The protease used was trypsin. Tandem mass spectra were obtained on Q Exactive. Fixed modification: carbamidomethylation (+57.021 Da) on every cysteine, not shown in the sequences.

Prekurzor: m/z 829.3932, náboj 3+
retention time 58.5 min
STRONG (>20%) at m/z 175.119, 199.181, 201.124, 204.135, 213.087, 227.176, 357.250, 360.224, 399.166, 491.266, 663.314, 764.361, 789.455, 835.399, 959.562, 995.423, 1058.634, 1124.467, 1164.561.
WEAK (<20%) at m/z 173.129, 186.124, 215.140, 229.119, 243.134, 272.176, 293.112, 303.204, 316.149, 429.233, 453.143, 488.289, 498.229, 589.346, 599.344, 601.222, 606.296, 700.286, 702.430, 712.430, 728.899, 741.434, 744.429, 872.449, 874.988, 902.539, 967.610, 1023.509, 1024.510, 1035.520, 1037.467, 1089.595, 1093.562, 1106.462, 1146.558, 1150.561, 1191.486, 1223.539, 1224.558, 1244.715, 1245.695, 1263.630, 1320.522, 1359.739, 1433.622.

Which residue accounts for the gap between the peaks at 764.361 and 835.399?
The distance between the peaks is 71.038, which fits the residue mass of alanine (A), 71.037.

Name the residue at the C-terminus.
The residue is lysine (K).

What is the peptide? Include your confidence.
ILSDLGLCYEVVECATGDMGVGK [99%]

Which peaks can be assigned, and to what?
173.129 → internal-LS-CO
186.124 → y2-H2O
199.181 → a2
201.124 → internal-LS
204.135 → y2
227.176 → b2
229.119 → internal-DL
293.112 → internal-YE
303.204 → y3
316.149 → internal-LSD
360.224 → y4
429.233 → b4
453.143 → internal-CYE
491.266 → y5
599.344 → b6
606.296 → y6
663.314 → y7
712.430 → b7
764.361 → y8
835.399 → y9
872.449 → b8
995.423 → y10
1035.520 → b9
1106.462 → y11-H2O
1124.467 → y11
1146.558 → b10-H2O
1164.561 → b10
1223.539 → y12
1263.630 → b11
Likely co-fragmented peptide: SDPDWVGLSLTMPLK, 2+, precursor 829.93. Ions: y3 357.250, y4 488.289, b5 601.222, y7 789.455, y8 902.539, y9 959.562, y10 1058.634, y11 1244.715, y12 1359.739